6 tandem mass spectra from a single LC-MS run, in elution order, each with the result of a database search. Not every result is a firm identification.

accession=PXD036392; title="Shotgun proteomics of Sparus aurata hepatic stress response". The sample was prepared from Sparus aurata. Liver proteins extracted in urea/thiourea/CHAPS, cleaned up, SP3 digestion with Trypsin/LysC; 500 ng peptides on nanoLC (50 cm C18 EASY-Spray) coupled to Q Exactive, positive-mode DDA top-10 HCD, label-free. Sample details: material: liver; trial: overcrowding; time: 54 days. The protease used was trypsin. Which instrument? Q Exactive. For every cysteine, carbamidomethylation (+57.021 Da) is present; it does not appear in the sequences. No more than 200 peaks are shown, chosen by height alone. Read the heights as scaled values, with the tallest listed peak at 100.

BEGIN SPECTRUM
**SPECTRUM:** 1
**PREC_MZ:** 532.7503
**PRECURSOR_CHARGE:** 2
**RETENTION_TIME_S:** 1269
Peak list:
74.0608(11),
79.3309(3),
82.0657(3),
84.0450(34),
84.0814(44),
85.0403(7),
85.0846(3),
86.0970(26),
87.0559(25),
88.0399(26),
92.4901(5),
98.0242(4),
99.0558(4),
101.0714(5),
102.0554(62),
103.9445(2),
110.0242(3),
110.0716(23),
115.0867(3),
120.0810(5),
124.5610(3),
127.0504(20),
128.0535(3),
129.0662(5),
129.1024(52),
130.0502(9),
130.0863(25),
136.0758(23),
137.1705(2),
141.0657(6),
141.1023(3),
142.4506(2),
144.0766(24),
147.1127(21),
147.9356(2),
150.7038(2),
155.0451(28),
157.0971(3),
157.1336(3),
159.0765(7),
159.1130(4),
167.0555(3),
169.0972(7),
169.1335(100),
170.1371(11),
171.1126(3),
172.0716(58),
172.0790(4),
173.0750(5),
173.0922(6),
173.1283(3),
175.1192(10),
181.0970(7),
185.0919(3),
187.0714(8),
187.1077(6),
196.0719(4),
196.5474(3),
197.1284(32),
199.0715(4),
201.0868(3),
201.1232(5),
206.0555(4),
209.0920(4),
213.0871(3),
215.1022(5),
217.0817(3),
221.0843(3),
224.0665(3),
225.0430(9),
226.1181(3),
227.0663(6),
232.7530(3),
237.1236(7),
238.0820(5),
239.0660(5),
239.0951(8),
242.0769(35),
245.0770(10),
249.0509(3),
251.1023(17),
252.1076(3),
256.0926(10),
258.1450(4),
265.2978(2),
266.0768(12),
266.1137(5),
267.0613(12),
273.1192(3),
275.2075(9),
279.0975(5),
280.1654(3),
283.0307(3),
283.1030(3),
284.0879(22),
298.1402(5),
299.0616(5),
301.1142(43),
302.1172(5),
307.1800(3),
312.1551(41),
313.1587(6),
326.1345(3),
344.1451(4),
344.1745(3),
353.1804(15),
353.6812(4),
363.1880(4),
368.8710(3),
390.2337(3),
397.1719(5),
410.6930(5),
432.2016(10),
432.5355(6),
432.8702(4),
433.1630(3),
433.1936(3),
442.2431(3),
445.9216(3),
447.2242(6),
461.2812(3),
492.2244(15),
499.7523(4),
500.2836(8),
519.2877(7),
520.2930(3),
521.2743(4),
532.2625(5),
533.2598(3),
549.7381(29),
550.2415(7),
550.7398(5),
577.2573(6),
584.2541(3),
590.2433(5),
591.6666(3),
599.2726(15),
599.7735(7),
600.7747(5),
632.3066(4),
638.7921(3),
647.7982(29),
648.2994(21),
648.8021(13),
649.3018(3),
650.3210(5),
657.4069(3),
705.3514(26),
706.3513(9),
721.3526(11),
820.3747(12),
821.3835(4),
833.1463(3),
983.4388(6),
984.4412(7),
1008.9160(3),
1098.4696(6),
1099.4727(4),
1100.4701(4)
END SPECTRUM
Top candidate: EDVAEMDKK - 85% or anything else - 15%
Fragment assignments:
84.05  Imm-E-H2O
84.08  Imm-K-NH3
85.08  Imm-K-NH3 13C
88.04  Imm-D
102.06  a1
129.10  y1-H2O
130.09  y1-NH3
147.11  y1
217.08  a2
227.07  b2-H2O
245.08  b2
275.21  y2
326.13  b3-H2O
344.15  b3
390.23  y3
397.17  b4-H2O
521.27  y4
632.31  y5-H2O
650.32  y5
721.35  y6

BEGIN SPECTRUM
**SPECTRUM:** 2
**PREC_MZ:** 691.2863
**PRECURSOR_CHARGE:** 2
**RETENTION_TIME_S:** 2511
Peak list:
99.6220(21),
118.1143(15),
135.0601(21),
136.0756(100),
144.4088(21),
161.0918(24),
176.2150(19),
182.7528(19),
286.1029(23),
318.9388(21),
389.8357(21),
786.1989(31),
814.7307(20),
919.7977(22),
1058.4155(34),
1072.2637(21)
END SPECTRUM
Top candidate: SGSYRDGYDGYAA - 60% or anything else - 40%
Fragment assignments:
136.08  Imm-Y
161.09  y2
1058.42  b10

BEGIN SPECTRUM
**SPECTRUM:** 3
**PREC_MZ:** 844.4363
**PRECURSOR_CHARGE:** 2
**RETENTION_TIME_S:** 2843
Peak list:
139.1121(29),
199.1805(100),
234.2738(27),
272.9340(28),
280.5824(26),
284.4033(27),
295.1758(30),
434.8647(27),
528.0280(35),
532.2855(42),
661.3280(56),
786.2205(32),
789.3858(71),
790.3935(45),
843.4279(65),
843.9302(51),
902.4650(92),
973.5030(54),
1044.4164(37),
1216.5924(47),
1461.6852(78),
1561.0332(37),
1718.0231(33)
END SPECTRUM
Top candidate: IISGTNEALQETGGAAR - 90%
Fragment assignments:
199.18  a2
532.29  y6
661.33  y7
789.39  y8
790.39  y8 13C
902.47  y9
973.50  y10
1216.59  y12
1461.69  y15

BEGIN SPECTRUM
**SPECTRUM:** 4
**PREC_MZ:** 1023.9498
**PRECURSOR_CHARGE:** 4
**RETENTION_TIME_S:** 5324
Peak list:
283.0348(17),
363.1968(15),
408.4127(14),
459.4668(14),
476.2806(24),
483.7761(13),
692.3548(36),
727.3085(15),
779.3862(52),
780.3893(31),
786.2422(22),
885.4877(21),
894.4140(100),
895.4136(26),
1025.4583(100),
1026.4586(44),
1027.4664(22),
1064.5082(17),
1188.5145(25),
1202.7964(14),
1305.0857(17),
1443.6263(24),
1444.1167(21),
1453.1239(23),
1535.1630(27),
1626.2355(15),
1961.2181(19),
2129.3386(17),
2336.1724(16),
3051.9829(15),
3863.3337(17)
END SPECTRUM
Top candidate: EMENQLADRNEESLQLARSEEDDNSYMDSSEITSR at M+1 - 55% or anything else - 45%
Fragment assignments:
363.20  y3
476.28  y4
692.35  y6
727.31  b6-H2O
779.39  y7
780.39  y7 13C
894.41  y8
895.41  y8 13C
1064.51  b18++
1188.51  y10
1443.63  b25-H2O++
1444.12  b25-H2O++ 13C

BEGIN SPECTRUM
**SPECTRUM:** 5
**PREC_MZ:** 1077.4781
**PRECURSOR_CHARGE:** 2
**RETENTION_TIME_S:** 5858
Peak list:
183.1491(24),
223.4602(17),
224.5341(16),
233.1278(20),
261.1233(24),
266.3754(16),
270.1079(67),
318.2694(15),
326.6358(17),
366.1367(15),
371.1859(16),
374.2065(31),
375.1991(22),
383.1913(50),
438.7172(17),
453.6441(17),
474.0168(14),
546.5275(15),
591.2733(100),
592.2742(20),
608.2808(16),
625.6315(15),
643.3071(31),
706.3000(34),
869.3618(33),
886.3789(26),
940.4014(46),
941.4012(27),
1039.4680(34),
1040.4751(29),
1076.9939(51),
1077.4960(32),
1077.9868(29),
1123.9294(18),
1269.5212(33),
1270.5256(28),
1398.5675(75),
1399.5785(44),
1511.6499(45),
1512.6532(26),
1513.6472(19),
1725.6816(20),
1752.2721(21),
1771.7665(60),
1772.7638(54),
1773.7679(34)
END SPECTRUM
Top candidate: LPGDPYLEDDVAYN[Deamidated]SEAER - 99%
Fragment assignments:
183.15  a2
233.13  int PY-CO
261.12  int PY
270.11  int PGD
374.21  int PYL
375.20  y3
383.19  b4
591.27  y5
592.27  y5 13C
643.31  b6
706.30  y6
869.36  y7
886.38  y15++
940.40  y8
941.40  y8 13C
1039.47  y9
1040.48  y9 13C
1269.52  y11
1270.53  y11 13C
1398.57  y12
1399.58  y12 13C
1511.65  y13
1512.65  y13 13C
1513.65  y13 13C2
1771.77  y15
1772.76  y15 13C
1773.77  y15 13C2

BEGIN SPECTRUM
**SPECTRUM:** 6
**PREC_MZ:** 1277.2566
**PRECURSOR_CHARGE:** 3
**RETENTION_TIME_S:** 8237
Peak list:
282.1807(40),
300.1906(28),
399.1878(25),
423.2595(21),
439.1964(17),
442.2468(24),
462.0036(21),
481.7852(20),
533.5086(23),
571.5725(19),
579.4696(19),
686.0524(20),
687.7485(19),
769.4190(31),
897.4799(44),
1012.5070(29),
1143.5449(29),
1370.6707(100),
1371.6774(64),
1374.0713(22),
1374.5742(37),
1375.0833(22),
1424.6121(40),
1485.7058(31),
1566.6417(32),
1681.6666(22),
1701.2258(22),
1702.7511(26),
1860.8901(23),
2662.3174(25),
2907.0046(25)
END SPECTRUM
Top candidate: LVSLSEQNLVDCSRPEGNEGCN[Deamidated]GGLMDQAFQYIK - 90%
Fragment assignments:
282.18  b3-H2O
300.19  b3
423.26  y3
439.20  int FQY
769.42  y6
897.48  y7
1012.51  y8
1143.54  y9
1370.67  y12
1371.68  y12 13C
1374.07  y24++
1374.57  y24++ 13C
1375.08  y24++ 13C2
1485.71  y13
1702.75  y15